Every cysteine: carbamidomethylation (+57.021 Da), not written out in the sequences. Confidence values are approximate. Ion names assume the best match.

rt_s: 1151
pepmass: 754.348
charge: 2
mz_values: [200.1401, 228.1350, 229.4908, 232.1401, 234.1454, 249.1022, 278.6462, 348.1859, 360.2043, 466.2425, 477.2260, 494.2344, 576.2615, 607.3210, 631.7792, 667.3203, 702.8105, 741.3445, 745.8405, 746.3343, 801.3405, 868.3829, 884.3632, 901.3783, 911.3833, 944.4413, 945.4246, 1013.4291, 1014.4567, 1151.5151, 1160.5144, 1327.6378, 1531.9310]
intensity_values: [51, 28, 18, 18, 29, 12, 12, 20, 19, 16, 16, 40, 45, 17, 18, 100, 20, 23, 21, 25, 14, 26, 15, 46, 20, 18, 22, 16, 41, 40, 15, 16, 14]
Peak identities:
mz,ion
234.1454,y2 +SK
348.1859,y3 +N
477.2260,y4 +E
741.3445,y6 +TY
901.3783,y7 +C
1014.4567,y8 +L
1151.5151,y9 +H
576.2615,y9++
228.1350,b2 +NL
494.2344,b4 +EH
607.3210,b5 +L
868.3829,b7 +CT
1160.5144,b9 +YE
631.7792,y10-H2O++
200.1401,a2
466.2425,a4
745.8405,precursor-NH3++
What it could be:
#1 NLEHLCTYENSK [very strong]
PTMs: only the fixed ones; Formula: C63H98N18O23S; Monoisotopic mass: 1506.6773 Da; Intensity explained: 58%; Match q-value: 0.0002; Precursor neutral mass: 1506.681 Da; Residues the ladder does not order: N1-L2, S11-K12

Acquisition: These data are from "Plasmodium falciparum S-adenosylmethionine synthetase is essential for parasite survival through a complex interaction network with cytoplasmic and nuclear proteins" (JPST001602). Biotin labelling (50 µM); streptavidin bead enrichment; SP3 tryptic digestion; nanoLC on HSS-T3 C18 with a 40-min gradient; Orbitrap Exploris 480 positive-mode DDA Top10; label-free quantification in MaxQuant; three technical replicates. Digest: trypsin. Method used for fragmentation: HCD.